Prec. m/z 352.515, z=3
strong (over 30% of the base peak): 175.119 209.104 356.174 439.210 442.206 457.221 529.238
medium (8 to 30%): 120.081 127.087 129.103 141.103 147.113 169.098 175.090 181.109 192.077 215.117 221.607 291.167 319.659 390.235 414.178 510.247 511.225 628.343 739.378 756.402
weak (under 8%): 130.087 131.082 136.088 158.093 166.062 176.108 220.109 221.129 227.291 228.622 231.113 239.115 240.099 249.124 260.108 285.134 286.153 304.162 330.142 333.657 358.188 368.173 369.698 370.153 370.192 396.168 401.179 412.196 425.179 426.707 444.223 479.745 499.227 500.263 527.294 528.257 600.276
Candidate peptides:
1. PAMQTHVGSK - high
Cleavages seen: 8 of 9 | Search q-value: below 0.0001 | Precursor neutral mass: 1054.523 Da | Order not shown by the fragments: G8-S9
Peak identities:
| m/z | ion |
|---|---|
| 129.10 | y1-H2O |
| 130.09 | y1-NH3 |
| 141.10 | a2 |
| 147.11 | y1 |
| 169.10 | b2 |
| 291.17 | y3 |
| 333.66 | b6++ |
| 369.70 | y7-H2O++ |
| 370.19 | y7-NH3++ |
| 390.24 | y4 |
| 444.22 | y8++ |
| 479.75 | y9++ |
| 527.29 | y5 |
| 628.34 | y6 |
| 739.38 | y7-NH3 |
| 756.40 | y7 |

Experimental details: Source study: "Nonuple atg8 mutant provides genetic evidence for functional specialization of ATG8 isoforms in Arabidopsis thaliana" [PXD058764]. Taxonomy: Arabidopsis thaliana. Experimental condition: strain: Col-0; material: seedlings, 7-day-old; extract: streptavidin pull-down of biotinylated proteins, on-bead trypsin digest. Peptides were produced with trypsin as the protease. The spectra come from Orbitrap Exploris 480, and fragmentation was by HCD.